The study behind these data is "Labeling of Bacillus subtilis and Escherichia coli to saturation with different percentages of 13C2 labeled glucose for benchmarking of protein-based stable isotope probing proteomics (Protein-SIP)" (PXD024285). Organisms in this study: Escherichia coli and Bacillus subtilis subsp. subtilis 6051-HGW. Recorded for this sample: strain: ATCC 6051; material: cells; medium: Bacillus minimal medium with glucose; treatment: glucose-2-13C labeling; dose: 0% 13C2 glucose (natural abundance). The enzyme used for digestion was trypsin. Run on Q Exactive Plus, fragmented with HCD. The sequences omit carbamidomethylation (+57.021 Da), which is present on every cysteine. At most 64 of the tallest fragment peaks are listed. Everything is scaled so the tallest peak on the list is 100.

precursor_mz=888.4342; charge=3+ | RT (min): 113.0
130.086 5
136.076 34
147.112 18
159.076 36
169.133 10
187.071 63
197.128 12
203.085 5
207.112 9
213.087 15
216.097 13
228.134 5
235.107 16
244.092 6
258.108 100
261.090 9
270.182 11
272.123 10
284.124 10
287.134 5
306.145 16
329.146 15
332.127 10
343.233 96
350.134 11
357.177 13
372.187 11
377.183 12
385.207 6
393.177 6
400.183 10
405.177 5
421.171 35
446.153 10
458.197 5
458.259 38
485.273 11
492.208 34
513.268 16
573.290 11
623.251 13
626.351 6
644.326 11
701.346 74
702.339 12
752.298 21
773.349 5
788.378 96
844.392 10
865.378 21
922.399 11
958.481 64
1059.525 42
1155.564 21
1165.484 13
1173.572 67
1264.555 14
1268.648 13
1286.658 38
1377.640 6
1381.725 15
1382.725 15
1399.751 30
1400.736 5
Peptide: DAAYAMELGADGVLLNTAVSGADDPVK
Assignment confidence: very high
Alternatives: none
Molecular formula: C114H183N29O42S
Intensity explained: 90%
Bond coverage: 21 of 26
Source protein: Thiazole synthase (thiG, O31618)
Protein positions: 192-218
Protein's organism: Bacillus subtilis
Observed mass: 2662.281 Da
Annotated peaks:
130.09 → y1-17
136.08 → imm Y
147.11 → y1
159.08 → a2
169.13 → internal-PV-28
187.07 → b2
197.13 → internal-PV
203.09 → internal-AM
207.11 → internal-AY-28
213.09 → internal-DP
216.10 → internal-NT
228.13 → internal-LN
235.11 → internal-AY
244.09 → internal-GAD
258.11 → b3
261.09 → internal-ME
270.18 → internal-GVL
272.12 → internal-DGV
287.13 → internal-NTA
306.15 → internal-AAY
332.13 → internal-AME
343.23 → y3
357.18 → internal-LGAD
377.18 → internal-AAYA
385.21 → internal-DGVL
393.18 → a4
421.17 → b4
458.26 → y4
492.21 → b5
573.29 → y5
623.25 → b6
644.33 → y6
701.35 → y7
752.30 → b7
788.38 → y8
865.38 → b8
922.40 → b9
958.48 → y10
1059.53 → y11
1155.56 → y12-18
1165.48 → b12
1173.57 → y12
1264.56 → b13
1268.65 → y13-18
1286.66 → y13
1377.64 → b14
1381.73 → y14-18
1382.73 → y14-17
1399.75 → y14